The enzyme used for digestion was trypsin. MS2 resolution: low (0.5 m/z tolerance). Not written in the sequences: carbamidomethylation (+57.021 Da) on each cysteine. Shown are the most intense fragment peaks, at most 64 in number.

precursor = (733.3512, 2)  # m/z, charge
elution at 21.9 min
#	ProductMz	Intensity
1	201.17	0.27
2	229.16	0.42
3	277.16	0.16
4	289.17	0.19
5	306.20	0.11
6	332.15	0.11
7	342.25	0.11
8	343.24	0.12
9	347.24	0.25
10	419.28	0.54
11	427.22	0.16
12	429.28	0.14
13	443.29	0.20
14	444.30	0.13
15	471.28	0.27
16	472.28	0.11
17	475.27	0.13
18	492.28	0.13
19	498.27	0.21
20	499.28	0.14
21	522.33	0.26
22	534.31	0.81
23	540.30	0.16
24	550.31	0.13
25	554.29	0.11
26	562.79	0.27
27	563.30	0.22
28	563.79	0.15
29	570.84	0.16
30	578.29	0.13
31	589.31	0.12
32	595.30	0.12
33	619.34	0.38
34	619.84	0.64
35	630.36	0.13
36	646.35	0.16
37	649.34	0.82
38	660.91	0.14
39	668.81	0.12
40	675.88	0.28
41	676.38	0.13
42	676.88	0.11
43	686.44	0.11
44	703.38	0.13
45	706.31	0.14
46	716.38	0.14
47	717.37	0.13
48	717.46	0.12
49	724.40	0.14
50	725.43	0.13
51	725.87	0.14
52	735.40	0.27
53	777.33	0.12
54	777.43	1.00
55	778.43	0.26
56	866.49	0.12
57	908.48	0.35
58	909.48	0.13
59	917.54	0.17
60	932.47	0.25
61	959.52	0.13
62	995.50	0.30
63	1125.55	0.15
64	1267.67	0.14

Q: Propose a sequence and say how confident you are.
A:
1. DLIESMKDDIMR - 99%

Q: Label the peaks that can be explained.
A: 201.17 = a2, 229.16 = b2, 289.17 = y2-NH3, 306.20 = y2, 342.25 = b3, 419.28 = y3, 443.29 = a4, 471.28 = b4, 472.28 = b4 isotope, 498.27 = y8++, 534.31 = y4, 540.30 = b5-H2O, 562.79 = y9++, 619.34 = y10++, 649.34 = y5, 675.88 = y11++, 724.40 = precursor-H2O++, 777.43 = y6, 778.43 = y6 isotope, 908.48 = y7, 909.48 = y7 isotope, 932.47 = b8, 995.50 = y8

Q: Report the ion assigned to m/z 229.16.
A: The peak at m/z 229.16 comes from b2, that is, the first 2 residues (DL), charge 1+.

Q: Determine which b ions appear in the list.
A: b2, b3, b4 and b8.

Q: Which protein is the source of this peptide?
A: V-type proton ATPase subunit E (VMA4, P22203), residues 147 to 158.

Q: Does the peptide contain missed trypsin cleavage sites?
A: Total missed: 1 (after K7).